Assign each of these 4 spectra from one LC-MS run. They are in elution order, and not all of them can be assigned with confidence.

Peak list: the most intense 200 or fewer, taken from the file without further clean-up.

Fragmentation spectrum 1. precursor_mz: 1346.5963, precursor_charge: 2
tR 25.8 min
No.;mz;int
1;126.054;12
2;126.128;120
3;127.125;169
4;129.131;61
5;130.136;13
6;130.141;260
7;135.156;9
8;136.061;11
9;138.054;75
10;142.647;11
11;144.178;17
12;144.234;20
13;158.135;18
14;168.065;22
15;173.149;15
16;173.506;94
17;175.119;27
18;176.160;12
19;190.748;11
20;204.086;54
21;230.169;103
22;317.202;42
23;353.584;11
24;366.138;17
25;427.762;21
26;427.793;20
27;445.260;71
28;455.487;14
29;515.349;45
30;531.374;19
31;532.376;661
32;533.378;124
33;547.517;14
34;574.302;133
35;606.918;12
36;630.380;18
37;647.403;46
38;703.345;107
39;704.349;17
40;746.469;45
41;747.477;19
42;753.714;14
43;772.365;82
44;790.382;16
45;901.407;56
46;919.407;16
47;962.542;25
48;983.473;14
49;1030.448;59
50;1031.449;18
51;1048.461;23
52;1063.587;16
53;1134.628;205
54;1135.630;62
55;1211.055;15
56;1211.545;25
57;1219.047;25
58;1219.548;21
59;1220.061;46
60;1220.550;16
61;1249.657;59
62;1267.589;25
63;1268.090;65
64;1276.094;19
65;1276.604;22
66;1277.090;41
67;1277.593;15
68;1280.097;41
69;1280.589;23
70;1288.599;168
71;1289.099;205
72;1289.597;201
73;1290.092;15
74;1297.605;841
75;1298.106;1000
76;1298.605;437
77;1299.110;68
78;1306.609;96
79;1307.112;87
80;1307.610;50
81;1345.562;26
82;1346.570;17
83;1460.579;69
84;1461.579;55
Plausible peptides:
#1 (+229.16)-SQEES(+79.97)EEGEEDATSEVDK(+229.16)R (99%)
Modifications: a TMT 6/10/11-plex tag on the N-terminus, phosphorylation on S5 and a TMT 6/10/11-plex tag on K18
Monoisotopic mass: 2691.1802 Da
Precursor error: -0.8 ppm
Intensity explained: 73%
Bonds covered: 12 of 18
Organism: Homo sapiens
Neutral mass: 2691.178 Da
Peaks accounted for:
126.128,reporter ion
127.125,reporter ion
129.131,reporter ion
130.136,reporter ion
130.141,reporter ion
175.119,y1
230.169,cleaved tag
317.202,b1
445.260,b2
515.349,y2-NH3
532.376,y2
533.378,y2 M+1
574.302,b3
630.380,y3-NH3
647.403,y3
703.345,b4
704.349,b4 M+1
746.469,y4
747.477,y4 M+1
772.365,b5-H3PO4
901.407,b6-H3PO4
962.542,y6
1030.448,b7-H3PO4
1031.449,b7-H3PO4 M+1
1063.587,y7
1134.628,y8
1135.630,y8 M+1
1249.657,y9
1297.605,prec-H3PO4++
1298.106,prec-H3PO4++ M+1
1298.605,prec-H3PO4++ M+2
1299.110,prec-H3PO4++ M+3
1460.579,b11-H3PO4
1461.579,b11-H3PO4 M+1

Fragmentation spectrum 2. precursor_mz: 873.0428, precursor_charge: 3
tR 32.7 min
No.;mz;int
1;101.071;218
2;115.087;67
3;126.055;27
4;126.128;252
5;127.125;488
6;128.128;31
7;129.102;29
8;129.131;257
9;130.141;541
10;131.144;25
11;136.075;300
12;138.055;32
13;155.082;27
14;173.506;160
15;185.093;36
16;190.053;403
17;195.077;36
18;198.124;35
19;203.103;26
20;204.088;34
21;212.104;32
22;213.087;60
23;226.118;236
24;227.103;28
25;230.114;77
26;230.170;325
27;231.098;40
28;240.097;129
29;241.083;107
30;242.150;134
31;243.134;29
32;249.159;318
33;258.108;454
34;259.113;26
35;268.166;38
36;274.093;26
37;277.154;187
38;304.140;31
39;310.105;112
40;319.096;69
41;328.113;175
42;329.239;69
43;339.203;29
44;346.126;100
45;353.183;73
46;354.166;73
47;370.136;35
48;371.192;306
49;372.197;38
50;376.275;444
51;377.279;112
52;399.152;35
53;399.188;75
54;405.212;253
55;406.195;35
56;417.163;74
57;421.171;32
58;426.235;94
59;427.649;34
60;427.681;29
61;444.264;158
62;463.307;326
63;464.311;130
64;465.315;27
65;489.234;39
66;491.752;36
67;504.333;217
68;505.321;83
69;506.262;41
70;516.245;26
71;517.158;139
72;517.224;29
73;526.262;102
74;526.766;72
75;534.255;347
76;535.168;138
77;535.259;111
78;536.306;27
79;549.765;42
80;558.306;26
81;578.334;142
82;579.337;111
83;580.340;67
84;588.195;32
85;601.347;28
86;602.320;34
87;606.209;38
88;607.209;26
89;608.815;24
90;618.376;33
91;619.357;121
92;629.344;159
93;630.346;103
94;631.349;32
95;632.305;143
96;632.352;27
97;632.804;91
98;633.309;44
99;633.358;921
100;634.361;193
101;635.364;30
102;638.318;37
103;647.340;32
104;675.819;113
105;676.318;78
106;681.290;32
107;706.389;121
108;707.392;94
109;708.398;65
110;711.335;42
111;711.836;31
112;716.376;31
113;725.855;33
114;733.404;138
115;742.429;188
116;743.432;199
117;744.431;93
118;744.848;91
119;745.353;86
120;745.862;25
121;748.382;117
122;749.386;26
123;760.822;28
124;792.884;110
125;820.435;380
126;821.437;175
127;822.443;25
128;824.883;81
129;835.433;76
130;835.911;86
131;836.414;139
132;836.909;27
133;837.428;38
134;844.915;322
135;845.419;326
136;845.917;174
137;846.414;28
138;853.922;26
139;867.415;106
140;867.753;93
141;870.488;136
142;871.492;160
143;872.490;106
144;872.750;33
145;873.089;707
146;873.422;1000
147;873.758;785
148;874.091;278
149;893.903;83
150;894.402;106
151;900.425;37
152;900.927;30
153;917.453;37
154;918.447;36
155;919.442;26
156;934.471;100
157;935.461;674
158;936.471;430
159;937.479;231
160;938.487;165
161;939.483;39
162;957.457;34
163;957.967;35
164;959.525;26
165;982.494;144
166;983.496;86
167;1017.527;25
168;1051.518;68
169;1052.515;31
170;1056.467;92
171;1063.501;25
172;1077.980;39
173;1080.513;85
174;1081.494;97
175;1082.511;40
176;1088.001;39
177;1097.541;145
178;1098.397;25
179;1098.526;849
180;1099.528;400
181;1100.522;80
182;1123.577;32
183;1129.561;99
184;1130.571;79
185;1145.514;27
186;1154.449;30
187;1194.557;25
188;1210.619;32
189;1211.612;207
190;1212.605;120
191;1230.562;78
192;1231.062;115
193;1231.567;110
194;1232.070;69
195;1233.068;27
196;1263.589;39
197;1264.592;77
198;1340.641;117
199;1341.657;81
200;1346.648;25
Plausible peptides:
#1 (+42.01)-M(+15.99)ETDAPQPGLASPDS(+79.97)PHDPC(+57.02)K(+229.16) (99%)
Modifications: acetylation on the N-terminus, oxidation on M1, phosphorylation on S15, carbamidomethylation on C20 and a TMT 6/10/11-plex tag on K21
Monoisotopic mass: 2616.1076 Da
Precursor error: -0.4 ppm
Intensity explained: 31%
Bonds covered: 11 of 20
Organism: Homo sapiens
Neutral mass: 2616.107 Da
Peaks accounted for:
101.071,imm Q
126.128,reporter ion
127.125,reporter ion
128.128,reporter ion
129.131,reporter ion
130.141,reporter ion
131.144,reporter ion
190.053,b1
230.170,cleaved tag
242.150,internal-GLA
268.166,internal-PGL
319.096,b2
328.113,internal-ETD-H2O
339.203,internal-PGLA
346.126,internal-ETD
376.275,y1
377.279,y1 M+1
417.163,internal-ETDA
426.235,internal-PGLAS
491.752,y6++
517.158,b4-H2O
526.262,y7-H3PO4++
526.766,y7-H3PO4++ M+1
535.168,b4
536.306,y2
588.195,b5-H2O
606.209,b5
607.209,b5 M+1
632.305,y9-H3PO4++
632.804,y9-H3PO4++ M+1
633.309,y9-H3PO4++ M+2
633.358,y3
634.361,y3 M+1
635.364,y3 M+2
675.819,y10-H3PO4++
676.318,y10-H3PO4++ M+1
681.290,y9++
711.335,y11-H3PO4++
711.836,y11-H3PO4++ M+1
748.382,y4
749.386,y4 M+1
844.915,y14-H3PO4++
845.419,y14-H3PO4++ M+1
845.917,y14-H3PO4++ M+2
846.414,y14-H3PO4++ M+3
893.903,y14++
894.402,y14++ M+1
982.494,y6
983.496,y6 M+1
1051.518,y7-H3PO4
1052.515,y7-H3PO4 M+1
1263.589,y9-H3PO4

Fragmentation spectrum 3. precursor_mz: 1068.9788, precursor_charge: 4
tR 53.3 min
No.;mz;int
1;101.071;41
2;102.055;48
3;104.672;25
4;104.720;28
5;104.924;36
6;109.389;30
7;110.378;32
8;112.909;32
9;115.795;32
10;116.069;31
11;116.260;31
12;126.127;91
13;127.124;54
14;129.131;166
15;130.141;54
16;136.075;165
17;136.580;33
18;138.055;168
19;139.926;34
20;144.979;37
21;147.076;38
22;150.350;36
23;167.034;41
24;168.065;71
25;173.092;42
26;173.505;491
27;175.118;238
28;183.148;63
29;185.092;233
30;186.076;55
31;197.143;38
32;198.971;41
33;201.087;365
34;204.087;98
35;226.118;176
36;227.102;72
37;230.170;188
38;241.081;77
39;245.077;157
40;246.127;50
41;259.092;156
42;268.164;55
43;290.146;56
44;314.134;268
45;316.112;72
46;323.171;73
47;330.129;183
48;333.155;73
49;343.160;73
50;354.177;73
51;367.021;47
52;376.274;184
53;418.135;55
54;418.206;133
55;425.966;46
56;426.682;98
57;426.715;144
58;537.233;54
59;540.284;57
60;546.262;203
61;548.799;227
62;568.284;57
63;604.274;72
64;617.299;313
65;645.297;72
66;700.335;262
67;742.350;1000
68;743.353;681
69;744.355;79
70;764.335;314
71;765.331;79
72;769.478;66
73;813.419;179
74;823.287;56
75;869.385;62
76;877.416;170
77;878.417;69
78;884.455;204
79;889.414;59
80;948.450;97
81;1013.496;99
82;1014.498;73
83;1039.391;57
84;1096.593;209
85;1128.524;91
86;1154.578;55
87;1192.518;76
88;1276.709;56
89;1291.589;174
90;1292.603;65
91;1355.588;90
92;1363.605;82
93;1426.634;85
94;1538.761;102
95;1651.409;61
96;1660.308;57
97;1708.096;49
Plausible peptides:
#1 (+42.01)-AAEEPQQQK(+229.16)QEPLGS(+79.97)DSEGVNC(+57.02)LAYDEAIM(+15.99)AQQDR (45%)
#2 (+42.01)-AAEEPQQQK(+229.16)QEPLGSDS(+79.97)EGVNC(+57.02)LAYDEAIM(+15.99)AQQDR (45%)
These differ only in where the modification sits.
Organism: Homo sapiens
Neutral mass: 4271.886 Da
Peaks accounted for for the leading candidate:
101.071,imm Q
102.055,imm E
126.127,reporter ion
127.124,reporter ion
129.131,reporter ion
130.141,reporter ion
136.075,imm Y
175.118,y1
185.092,b2
230.170,cleaved tag
268.164,internal-PLG
290.146,y2
314.134,b3
316.112,internal-DEA
330.129,internal-AEE
354.177,internal-PQQ
418.206,y3
546.262,y4
617.299,y5
700.335,y6-CH4SO
764.335,y6
813.419,y7-CH4SO
877.416,y7
878.417,y7 M+1
884.455,y8-CH4SO
948.450,y8
1013.496,y9-CH4SO
1014.498,y9-CH4SO M+1
1128.524,y10-CH4SO
1192.518,y10
1291.589,y11-CH4SO
1292.603,y11-CH4SO M+1
1355.588,y11
1363.605,y33+++
1426.634,y12
1538.761,b11

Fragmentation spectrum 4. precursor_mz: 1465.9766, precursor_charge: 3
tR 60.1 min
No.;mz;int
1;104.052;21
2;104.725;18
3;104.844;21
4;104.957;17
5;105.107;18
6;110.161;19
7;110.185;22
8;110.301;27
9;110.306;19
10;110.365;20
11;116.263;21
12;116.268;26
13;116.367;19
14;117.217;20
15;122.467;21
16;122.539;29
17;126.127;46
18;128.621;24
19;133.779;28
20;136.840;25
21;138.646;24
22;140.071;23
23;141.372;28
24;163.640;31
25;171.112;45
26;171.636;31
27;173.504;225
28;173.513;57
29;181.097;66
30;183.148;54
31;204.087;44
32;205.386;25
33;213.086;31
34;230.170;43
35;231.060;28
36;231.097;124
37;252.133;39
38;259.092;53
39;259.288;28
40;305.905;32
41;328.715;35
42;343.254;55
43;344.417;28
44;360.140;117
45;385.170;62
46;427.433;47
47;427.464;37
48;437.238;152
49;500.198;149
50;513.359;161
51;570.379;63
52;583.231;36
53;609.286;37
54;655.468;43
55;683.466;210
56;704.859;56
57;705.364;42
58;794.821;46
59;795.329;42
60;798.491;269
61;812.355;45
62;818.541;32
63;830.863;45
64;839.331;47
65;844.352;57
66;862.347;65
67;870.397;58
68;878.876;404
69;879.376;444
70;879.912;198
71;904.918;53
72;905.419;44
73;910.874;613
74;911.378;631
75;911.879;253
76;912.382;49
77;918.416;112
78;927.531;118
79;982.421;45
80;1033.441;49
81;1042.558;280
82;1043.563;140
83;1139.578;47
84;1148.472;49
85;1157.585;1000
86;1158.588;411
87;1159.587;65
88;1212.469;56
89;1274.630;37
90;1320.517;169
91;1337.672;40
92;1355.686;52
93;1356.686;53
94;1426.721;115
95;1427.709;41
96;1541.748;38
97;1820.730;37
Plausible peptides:
#1 (+229.16)-LGLGIDEDDPTADDTSAAVTEEMPPLEGDDDTSRM(+15.99)EEVD (90%)
Modifications: a TMT 6/10/11-plex tag on the N-terminus and oxidation on M35
Monoisotopic mass: 4394.9104 Da
Precursor error: -0.6 ppm
Intensity explained: 76%
Bonds covered: 14 of 38
Organism: Homo sapiens
Neutral mass: 4394.908 Da
Peaks accounted for:
104.052,imm M
126.127,reporter ion
171.112,internal-GL
213.086,internal-DP
230.170,cleaved tag
231.060,internal-DD
231.097,internal-TE
259.092,internal-EE
343.254,b1
360.140,internal-TEE
385.170,internal-DPTA
437.238,internal-PPLE
500.198,internal-PTADD
513.359,b3
570.379,b4
609.286,internal-PPLEGD
655.468,a5
683.466,b5
798.491,b6
862.347,y15++
878.876,y16-CH4SO++
879.376,y16-CH4SO++ M+1
910.874,y16++
911.378,y16++ M+1
911.879,y16++ M+2
912.382,y16++ M+3
918.416,y8-CH4SO
927.531,b7
1033.441,y9-CH4SO
1042.558,b8
1043.563,b8 M+1
1139.578,b9-H2O
1148.472,y10-CH4SO
1157.585,b9
1158.588,b9 M+1
1159.587,b9 M+2
1212.469,y10
1320.517,y12-CH4SO
1337.672,b11-H2O
1355.686,b11
1356.686,b11 M+1
1426.721,b12
1541.748,b13
1820.730,y16

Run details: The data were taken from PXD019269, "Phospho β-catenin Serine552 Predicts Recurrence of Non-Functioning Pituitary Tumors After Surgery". Sample origin: Homo sapiens. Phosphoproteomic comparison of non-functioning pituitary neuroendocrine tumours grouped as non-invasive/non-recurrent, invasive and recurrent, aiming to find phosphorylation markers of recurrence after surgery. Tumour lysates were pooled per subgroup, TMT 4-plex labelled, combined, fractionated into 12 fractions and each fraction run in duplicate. Conditions of this sample: material: pituitary tumour tissue; clinical group: non-functioning pituitary tumour; extract: TiO2 phosphopeptide enrichment; tmt channels: non-invasive/non-recurrent (126), invasive (127, 129), recurrent (130); fraction: bRPLC fraction 10. The proteins underwent trypsin digestion. Instrument and fragmentation method: LTQ Orbitrap, HCD.